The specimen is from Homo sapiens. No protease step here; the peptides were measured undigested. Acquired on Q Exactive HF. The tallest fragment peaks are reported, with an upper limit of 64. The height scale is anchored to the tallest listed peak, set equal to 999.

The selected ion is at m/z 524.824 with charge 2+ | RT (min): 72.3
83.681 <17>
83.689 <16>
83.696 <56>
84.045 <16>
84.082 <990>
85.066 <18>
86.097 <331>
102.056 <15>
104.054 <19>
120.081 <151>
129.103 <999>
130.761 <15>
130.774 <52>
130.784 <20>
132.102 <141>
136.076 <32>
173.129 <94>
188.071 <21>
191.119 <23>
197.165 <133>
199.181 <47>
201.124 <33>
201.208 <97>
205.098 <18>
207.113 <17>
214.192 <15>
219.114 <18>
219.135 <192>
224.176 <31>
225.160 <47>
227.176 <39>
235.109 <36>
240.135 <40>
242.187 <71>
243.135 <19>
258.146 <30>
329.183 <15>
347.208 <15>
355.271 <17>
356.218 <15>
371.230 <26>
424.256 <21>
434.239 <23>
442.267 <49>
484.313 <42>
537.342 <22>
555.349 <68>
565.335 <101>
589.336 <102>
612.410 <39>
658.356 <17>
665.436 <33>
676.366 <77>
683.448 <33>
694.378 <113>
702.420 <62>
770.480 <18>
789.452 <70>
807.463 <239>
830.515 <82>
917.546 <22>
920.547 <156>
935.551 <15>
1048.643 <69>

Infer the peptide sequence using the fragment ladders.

A neutral mass of 1047.633 Da follows from the precursor at m/z 524.824 with charge 2+.

From the C-terminus, the y series, with water plus one proton (19.018) as its origin:
y1 132.102: +113.084 = L/I
y2 219.135: +87.033 = S
y? 565.335: +346.200 = a stretch of undetermined residues
y? 694.378: +129.043 = E
y? 807.463: +113.085 = L/I
y? 920.547: +113.084 = L/I
Final y -> MH+: 128.09 = K

b series, read from the N-terminus, beginning at a proton (1.007):
b2 242.187: +241.180 = a gap (could be K + L/I, in either order)
b3 355.271: +113.084 = L/I
b4 484.313: +129.042 = E
b5 612.410: +128.097 = K
b6 683.448: +71.038 = A
b7 830.515: +147.067 = F
b8 917.546: +87.031 = S
From the end of the b ladder to the whole peptide (MH+, less water): 113.08 = L/I

The matched sequence, KLLEKAFSI, has a theoretical mass of 1047.633 Da. Telling L from I takes more than these masses.

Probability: 99%
Peaks accounted for: 84.045 [Imm-E-H2O], 84.082 [Imm-K-NH3], 86.097 [Imm-L/I], 102.056 [Imm-E], 120.081 [Imm-F], 132.102 [y_1+], 201.124 [y_2-H2O+], 214.192 [a_2+], 219.135 [y_2+], 224.176 [b_2-H2O+], 225.160 [b_2-NH3+], 242.187 [b_2+], 329.183 [internal EKA], 347.208 [internal KAF], 355.271 [b_3+], 356.218 [internal LLE], 371.230 [internal LEK], 434.239 [internal KAFS], 442.267 [internal LEKA], 484.313 [b_4+], 565.335 [y_5+], 612.410 [b_5+], 665.436 [b_6-H2O+], 676.366 [y_6-H2O+], 683.448 [b_6+], 694.378 [y_6+], 789.452 [y_7-H2O+], 807.463 [y_7+], 830.515 [b_7+], 917.546 [b_8+], 920.547 [y_8+], 1048.643 [precursor+]